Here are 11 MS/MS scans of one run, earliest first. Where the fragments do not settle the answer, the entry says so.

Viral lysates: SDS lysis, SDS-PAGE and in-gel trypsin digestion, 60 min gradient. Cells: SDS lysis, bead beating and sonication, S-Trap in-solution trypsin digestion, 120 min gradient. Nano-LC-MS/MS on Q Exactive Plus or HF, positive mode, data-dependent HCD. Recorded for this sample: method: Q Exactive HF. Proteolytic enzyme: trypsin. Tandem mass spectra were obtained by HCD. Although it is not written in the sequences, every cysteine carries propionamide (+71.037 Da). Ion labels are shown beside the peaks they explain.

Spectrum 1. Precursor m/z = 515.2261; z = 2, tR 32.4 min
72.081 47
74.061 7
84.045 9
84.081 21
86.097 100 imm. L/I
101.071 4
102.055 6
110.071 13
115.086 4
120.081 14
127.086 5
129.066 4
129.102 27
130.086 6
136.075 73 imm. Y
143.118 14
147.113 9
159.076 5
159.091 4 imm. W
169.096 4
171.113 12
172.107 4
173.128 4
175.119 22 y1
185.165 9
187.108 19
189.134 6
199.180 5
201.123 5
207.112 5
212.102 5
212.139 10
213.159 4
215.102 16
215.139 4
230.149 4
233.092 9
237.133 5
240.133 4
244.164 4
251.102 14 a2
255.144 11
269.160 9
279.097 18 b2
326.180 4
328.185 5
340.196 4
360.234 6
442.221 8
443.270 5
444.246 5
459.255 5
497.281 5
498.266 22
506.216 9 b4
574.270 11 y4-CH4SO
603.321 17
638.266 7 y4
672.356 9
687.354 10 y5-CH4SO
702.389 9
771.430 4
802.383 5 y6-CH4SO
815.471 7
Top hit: YDINW[Oxidation]M[Oxidation]R
ID confidence: 0.25

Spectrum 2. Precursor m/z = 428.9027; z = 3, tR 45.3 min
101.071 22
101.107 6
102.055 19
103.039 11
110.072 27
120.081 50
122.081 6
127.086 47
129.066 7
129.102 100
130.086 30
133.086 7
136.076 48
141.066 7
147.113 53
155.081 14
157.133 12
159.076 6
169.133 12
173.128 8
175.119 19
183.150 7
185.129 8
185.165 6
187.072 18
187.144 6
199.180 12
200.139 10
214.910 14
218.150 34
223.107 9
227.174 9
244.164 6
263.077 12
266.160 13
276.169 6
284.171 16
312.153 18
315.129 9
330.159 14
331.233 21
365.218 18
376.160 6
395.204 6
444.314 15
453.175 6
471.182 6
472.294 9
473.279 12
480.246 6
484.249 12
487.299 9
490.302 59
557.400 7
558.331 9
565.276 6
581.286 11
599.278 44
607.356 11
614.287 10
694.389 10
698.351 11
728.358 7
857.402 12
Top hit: none found

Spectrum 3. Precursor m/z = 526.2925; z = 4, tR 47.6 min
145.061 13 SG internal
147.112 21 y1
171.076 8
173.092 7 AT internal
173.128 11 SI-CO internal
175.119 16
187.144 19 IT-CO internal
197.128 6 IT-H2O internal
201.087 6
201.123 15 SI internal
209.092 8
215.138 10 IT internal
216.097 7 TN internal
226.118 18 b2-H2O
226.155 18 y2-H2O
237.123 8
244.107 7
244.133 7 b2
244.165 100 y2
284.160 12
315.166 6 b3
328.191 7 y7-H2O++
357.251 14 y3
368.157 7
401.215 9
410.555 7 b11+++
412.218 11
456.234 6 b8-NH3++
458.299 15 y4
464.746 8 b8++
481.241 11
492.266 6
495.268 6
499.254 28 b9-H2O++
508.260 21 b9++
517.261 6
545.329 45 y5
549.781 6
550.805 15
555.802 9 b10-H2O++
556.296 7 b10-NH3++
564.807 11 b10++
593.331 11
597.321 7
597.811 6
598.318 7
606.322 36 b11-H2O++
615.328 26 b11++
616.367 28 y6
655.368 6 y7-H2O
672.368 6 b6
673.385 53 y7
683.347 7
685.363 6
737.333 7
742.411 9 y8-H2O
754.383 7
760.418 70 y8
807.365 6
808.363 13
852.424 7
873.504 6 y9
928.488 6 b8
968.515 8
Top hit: DKATNK[Methyl]QQSITISGASTLPK
ID confidence: 0.60
Runners-up: D[Methyl]KATNKQQSITISGASTLPK (prob. 0.15); DK[Methyl]ATNKQQSITISGASTLPK (prob. 0.05)
Localization is not certain.

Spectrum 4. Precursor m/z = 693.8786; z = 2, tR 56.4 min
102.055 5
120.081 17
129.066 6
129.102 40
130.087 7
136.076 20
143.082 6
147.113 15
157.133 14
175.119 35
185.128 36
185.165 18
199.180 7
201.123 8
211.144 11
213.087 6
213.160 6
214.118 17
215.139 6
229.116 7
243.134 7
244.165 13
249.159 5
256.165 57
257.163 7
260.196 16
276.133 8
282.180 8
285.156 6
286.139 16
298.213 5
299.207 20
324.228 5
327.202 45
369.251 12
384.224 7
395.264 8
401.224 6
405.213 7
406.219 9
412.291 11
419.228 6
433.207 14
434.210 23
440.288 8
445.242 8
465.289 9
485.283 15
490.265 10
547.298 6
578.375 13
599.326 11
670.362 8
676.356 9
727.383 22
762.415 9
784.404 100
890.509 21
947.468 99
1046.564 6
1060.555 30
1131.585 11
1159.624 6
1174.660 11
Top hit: no confident match

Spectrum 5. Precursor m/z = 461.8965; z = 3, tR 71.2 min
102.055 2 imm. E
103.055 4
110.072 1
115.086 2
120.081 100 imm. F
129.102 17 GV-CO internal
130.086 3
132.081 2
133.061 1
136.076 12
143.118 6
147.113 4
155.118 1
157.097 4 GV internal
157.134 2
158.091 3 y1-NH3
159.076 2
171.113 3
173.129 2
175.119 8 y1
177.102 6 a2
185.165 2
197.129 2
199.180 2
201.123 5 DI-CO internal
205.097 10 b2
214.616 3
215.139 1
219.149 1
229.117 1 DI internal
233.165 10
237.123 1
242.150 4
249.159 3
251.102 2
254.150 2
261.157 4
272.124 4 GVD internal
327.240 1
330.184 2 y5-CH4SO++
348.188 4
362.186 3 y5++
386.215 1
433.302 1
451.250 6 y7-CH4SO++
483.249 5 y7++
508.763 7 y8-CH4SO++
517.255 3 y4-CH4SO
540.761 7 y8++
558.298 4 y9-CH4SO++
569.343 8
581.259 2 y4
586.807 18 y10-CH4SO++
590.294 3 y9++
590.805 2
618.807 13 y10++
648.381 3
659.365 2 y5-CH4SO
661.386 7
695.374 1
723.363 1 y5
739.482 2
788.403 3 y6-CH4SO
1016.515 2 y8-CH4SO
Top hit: FGVDIEK[Methyl]M[Oxidation]MQR
ID confidence: 0.50
Runners-up: FGVDIEK[Methyl]MM[Oxidation]QR (prob. 0.35)
Localization is not certain.

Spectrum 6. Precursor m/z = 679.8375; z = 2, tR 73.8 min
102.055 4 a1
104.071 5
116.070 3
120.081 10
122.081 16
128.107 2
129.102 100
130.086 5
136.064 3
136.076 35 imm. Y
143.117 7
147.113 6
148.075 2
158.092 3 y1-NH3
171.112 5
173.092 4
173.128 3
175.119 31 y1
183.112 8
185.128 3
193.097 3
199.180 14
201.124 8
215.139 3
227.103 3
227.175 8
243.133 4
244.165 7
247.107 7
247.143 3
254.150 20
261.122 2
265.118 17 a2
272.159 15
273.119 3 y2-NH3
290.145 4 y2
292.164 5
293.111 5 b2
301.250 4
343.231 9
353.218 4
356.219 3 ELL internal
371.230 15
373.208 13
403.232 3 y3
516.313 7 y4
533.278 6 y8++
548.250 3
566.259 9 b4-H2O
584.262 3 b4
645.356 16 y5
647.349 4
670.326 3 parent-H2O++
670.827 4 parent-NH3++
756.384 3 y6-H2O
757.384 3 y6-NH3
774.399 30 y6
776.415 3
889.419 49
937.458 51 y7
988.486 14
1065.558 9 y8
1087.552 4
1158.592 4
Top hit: EYKYEELLDR selected as M+1
ID confidence: 0.99

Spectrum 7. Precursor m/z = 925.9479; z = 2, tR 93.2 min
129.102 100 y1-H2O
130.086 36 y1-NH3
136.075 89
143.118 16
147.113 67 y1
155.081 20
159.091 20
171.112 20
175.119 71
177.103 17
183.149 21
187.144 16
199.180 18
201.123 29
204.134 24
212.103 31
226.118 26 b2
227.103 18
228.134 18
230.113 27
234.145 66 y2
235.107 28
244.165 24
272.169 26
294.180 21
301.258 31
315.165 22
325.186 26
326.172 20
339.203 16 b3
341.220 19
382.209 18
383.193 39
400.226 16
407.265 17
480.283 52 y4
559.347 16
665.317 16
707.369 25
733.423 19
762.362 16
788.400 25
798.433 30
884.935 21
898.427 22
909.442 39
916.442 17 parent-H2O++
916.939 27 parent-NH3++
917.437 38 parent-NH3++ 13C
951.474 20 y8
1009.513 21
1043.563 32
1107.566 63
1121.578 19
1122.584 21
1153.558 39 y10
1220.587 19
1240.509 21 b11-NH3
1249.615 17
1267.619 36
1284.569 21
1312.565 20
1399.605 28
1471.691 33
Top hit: QPLKDDMANDEIFVSK selected as M+1
ID confidence: 0.60
Runners-up: Q[Deamidated]PLKDDMANDEIFVSK (prob. 0.05)
The extra dalton could be deamidation or an isotope peak.

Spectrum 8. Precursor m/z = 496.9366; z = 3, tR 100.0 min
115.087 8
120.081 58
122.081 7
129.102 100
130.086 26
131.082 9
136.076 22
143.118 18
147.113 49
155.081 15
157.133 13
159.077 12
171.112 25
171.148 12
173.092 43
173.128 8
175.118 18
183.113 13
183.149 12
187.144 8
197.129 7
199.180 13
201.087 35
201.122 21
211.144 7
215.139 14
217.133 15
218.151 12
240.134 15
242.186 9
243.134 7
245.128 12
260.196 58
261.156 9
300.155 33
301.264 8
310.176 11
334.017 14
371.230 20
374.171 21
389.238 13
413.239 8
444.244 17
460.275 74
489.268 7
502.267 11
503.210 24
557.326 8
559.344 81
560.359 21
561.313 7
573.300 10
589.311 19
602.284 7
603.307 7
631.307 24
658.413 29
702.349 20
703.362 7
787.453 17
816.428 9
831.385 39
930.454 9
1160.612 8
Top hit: unassigned

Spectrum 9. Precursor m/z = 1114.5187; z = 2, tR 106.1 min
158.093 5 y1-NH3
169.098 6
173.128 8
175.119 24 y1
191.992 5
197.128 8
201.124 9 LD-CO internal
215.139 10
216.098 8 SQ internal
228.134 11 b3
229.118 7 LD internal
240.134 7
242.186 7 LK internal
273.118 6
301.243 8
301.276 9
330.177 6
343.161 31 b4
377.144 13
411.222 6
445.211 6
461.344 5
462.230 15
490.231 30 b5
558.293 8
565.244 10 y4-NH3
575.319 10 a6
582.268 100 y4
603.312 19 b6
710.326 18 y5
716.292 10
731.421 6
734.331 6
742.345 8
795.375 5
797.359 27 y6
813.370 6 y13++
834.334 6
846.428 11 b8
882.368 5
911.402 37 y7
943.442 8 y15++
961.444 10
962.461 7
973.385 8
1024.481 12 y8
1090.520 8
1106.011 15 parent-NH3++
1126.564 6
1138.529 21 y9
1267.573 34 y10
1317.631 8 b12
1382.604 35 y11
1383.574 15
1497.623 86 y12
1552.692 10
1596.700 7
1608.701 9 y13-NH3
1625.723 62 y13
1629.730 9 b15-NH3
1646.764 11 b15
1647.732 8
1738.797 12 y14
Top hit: GGLDFLKDDENINSQP[Oxidation]FM[Oxidation]R
ID confidence: 0.75

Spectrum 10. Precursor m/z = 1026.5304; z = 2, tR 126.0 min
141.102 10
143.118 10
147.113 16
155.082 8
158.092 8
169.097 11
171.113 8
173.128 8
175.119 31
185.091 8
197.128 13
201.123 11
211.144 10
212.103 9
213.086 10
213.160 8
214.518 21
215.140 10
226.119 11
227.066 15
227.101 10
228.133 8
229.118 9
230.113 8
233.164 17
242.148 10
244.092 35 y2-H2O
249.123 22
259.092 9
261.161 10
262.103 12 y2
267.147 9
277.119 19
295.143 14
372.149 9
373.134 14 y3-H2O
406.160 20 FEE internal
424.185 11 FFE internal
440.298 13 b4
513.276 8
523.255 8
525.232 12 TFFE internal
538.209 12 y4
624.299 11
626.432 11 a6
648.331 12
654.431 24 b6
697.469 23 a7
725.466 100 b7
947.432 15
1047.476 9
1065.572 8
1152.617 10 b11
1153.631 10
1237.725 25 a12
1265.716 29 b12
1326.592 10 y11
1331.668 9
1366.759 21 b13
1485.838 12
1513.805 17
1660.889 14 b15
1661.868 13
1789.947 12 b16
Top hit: RAIVTLAPENSITFFEEN selected as M+1
ID confidence: 0.99

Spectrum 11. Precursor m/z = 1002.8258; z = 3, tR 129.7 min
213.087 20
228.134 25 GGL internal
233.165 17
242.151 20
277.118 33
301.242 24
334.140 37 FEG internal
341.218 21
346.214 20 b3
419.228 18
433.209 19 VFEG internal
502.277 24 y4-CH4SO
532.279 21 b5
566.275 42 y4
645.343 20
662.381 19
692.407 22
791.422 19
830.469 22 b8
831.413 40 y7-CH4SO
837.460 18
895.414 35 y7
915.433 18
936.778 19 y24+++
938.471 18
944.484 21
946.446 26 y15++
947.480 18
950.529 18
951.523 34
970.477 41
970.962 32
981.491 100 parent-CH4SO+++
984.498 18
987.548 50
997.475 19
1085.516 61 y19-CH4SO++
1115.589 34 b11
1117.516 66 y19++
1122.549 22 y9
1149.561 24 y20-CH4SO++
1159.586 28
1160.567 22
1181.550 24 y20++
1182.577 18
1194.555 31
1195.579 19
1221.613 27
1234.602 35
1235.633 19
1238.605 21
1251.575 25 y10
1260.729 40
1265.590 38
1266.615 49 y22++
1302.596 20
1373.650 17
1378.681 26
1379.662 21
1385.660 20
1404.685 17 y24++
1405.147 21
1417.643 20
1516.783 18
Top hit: VVFEGLKGGLDFLKDDENINSQPFM[Oxidation]R, carrying a sodium ion in place of a proton (+21.982 Da) at an undetermined site
ID confidence: 0.35